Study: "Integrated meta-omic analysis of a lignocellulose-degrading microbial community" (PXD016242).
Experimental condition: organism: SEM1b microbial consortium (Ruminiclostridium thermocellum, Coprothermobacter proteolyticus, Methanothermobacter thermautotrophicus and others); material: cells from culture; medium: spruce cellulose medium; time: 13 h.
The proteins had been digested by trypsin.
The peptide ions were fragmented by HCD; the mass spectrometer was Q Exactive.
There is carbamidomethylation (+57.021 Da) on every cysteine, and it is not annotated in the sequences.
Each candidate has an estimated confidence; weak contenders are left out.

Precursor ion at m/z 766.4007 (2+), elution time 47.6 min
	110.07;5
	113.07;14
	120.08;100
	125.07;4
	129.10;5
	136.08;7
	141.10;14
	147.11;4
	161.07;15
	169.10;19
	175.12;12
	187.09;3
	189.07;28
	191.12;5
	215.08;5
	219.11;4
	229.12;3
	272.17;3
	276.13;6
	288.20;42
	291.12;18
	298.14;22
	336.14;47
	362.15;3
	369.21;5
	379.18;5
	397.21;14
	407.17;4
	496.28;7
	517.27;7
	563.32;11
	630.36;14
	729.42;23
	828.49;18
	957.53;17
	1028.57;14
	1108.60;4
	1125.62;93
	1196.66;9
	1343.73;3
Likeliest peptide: GMFAPAEVVINDLR
P(correct): 0.99
Also possible: none
Calculated monoisotopic mass: 1530.7864 Da | Precursor error: +0.3 ppm | Matched intensity: 87% | Cleavages seen: 11 of 13 | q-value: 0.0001 | Protein: Methenyltetrahydromethanopterin cyclohydrolase (mch, O26867) | Position in protein: 286-299 | Protein's organism: Methanothermobacter thermautotrophicus | Precursor neutral mass: 1530.787 Da | Stretches of unproven order: G1-M2, N11-D12
Fragment ions: 175.12 y_1; 288.20 y_2; 517.27 y_4; 630.36 y_5; 729.42 y_6; 828.49 y_7; 957.53 y_8; 1028.57 y_9; 1125.62 y_10; 563.32 y_10(2+); 1196.66 y_11; 1343.73 y_12; 189.07 b_2; 336.14 b_3; 407.17 b_4; 1108.60 y_10-NH3; 161.07 a_2; 379.18 a_4; 141.10 int AP-CO; 169.10 int AP; 191.12 int FA-CO; 219.11 int FA; 229.12 int EV; 298.14 int PAE; 397.21 int PAEV; 496.28 int PAEVV; 120.08 F immonium